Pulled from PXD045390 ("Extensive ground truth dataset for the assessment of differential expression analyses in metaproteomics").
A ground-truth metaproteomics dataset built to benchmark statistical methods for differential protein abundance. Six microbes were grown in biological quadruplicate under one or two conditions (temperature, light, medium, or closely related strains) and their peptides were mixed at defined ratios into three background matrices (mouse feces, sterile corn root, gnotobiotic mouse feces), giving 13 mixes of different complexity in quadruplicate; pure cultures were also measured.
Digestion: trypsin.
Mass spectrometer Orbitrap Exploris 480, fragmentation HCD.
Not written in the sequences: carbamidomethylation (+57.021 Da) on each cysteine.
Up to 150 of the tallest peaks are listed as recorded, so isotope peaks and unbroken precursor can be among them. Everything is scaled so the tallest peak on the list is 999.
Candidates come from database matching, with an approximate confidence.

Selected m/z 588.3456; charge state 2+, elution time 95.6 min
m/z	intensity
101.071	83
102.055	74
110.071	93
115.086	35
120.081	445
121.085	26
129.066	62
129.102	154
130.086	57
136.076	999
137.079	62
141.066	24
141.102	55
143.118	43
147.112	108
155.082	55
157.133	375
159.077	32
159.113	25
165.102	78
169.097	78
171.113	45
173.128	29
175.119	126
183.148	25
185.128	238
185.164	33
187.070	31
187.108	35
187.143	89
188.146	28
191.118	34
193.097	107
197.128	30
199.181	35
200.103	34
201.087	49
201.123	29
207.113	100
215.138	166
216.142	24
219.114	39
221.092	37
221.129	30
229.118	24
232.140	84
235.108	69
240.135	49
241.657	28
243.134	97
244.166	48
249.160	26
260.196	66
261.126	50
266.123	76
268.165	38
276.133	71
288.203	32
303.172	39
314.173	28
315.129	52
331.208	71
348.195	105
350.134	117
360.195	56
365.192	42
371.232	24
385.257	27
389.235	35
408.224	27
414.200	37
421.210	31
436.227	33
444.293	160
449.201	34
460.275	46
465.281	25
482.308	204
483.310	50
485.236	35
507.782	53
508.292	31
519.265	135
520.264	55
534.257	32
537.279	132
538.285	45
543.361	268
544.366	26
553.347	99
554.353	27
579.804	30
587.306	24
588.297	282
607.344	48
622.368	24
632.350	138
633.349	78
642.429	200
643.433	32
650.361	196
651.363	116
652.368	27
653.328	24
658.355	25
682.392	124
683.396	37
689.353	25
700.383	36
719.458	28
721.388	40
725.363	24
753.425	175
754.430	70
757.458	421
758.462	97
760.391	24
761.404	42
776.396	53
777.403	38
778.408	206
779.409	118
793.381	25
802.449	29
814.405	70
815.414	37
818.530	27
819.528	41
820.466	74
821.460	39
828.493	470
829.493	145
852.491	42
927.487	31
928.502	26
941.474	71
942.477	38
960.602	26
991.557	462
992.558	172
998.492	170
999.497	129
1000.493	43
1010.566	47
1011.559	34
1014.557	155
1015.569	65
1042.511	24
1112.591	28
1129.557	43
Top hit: ALYADVVLVGR - 99%
PTMs: none
Calculated mass: 1174.6710 Da
Error: +4.8 ppm
Intensity explained: 37%
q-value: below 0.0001
Residues whose order the peaks leave open: A1-L2
Interpreted peaks:
136.076  imm(Y)
137.079  imm(Y) iso1
157.133  a2
175.119  y1
185.128  b2
232.140  y2
314.173  internal DVV
331.208  y3
348.195  b3
350.134  internal YAD
444.293  y4
449.201  internal YADV
534.257  b5
543.361  y5
544.366  y5 iso1
642.429  y6
643.433  y6 iso1
757.458  y7
758.462  y7 iso1
828.493  y8
829.493  y8 iso1
991.557  y9
992.558  y9 iso1
Apparently also in the isolation window: HQVATLLGYGNFAELK, charge 3, m/z 587.65; its peaks: y1 147.112, y2 260.196, b2 266.123, b3 365.192, b4 436.227, y4 460.275, b5 537.279, y5 607.344, b6 650.361, y6 721.388, y7 778.408, b8 820.466, y8 941.474, y9 998.492